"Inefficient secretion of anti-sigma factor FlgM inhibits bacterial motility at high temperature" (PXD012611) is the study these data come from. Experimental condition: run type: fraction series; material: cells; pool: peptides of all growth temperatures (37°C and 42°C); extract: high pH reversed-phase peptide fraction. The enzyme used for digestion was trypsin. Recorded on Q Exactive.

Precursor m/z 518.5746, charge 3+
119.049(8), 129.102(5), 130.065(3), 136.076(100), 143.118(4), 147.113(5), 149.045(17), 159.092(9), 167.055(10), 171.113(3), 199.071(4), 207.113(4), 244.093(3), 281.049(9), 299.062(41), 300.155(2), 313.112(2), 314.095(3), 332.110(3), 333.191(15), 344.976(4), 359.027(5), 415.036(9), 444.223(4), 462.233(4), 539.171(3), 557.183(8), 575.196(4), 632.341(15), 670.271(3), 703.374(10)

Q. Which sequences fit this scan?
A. ENSEDIYAGIEWK
Confidence in the match: confident
Close rivals: -

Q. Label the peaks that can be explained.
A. y_1-H2O+ = 129.10, immonium Y = 136.08, internal GI-CO = 143.12, y_1+ = 147.11, immonium W = 159.09, internal GI = 171.11, b_2+ = 244.09, internal GIE = 300.16, b_3-H2O+ = 313.11, b_3-NH3+ = 314.10, internal SED = 332.11, y_2+ = 333.19, y_3-H2O+ = 444.22, y_3+ = 462.23, b_5-H2O+ = 557.18, b_5+ = 575.20, y_5+ = 632.34, b_6-H2O+ = 670.27, y_6+ = 703.37

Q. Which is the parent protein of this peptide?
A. Isocitrate dehydrogenase [NADP] (icd, P08200), residues 154 to 166.

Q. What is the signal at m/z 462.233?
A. Ion y_3+ is the peak at m/z 462.233: the last 3 residues (EWK), charge 1+.

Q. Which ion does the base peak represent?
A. The peak at m/z 136.076 comes from immonium Y, that is, the immonium ion of tyrosine.